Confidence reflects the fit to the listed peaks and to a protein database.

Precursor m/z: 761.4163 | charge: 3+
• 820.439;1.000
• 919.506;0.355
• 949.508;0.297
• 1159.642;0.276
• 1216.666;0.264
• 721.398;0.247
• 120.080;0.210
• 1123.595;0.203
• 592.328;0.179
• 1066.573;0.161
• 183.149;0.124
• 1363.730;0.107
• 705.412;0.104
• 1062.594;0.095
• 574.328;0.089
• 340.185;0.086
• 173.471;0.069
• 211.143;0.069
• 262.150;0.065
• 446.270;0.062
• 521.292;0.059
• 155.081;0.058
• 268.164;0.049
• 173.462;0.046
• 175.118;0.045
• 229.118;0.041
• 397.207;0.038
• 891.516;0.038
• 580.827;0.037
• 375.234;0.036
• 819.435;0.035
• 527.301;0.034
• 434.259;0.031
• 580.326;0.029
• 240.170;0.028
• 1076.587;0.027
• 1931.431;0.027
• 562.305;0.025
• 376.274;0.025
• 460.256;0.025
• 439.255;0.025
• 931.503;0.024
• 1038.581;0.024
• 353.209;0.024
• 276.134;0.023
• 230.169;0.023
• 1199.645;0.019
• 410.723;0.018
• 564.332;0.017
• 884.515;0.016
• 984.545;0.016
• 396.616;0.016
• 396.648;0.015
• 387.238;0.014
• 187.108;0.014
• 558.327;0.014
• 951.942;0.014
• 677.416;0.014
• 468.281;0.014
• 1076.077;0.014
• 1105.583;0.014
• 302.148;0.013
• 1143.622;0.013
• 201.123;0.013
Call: (tmt)-GFSALDVFGPLEVFQALSR
Chance of being right: 99%
Also possible: none close
Modifications: a TMT 6/10/11-plex tag on the N-terminus; Calculated mass: 2281.2310 Da; Precursor mass error: -1.7 ppm; Intensity explained: 90%; Cleavages seen: 16 of 18; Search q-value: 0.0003; Protein: Putative thij/pfpi family protein (CTHT_0002180, G0RZ96); Observed mass: 2281.227 Da
Interpreted peaks: y1 = 175.118 | y2 = 262.150 | y3 = 375.234 | y4 = 446.270 | y5 = 574.328 | y6 = 721.398 | y8 = 949.508 | y9 = 1062.594 | y10 = 1159.642 | y10^2 = 580.326 | y11 = 1216.666 | y12 = 1363.730 | b2 = 434.259 | b3 = 521.292 | b4 = 592.328 | b5 = 705.412 | b6 = 820.439 | b7 = 919.506 | b8 = 1066.573 | b9 = 1123.595 | y8-18 = 931.503 | y11-17 = 1199.645 | b9-18 = 1105.583 | a4 = 564.332 | a5 = 677.416 | a7 = 891.516 | a8 = 1038.581 | int. GP = 155.081 | int. PL-28 = 183.149 | int. LS = 201.123 | int. PL = 211.143 | int. LD = 229.118 | int. GPL = 268.164 | int. FQ = 276.134 | int. FGP = 302.148 | int. PLE = 340.185 | int. GPLE = 397.207 | int. PLEV = 439.255 | int. FQAL = 460.256 | immonium F = 120.080 | cleaved tag = 230.169 | y10^2 isotope = 580.827

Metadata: Sample species: Thermochaetoides thermophila. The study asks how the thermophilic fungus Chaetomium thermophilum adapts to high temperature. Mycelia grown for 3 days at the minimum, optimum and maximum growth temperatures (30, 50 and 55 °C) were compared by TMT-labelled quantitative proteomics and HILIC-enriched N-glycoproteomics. The sample: strain: CGMCC 3.17990; material: mycelium; medium: CCM medium; time: 3 days growth; temperature: 30, 50 and 55 °C mixed in one TMT set; fraction: 8. The proteins were cleaved with trypsin. Instrument: Q Exactive Plus; fragmentation: HCD.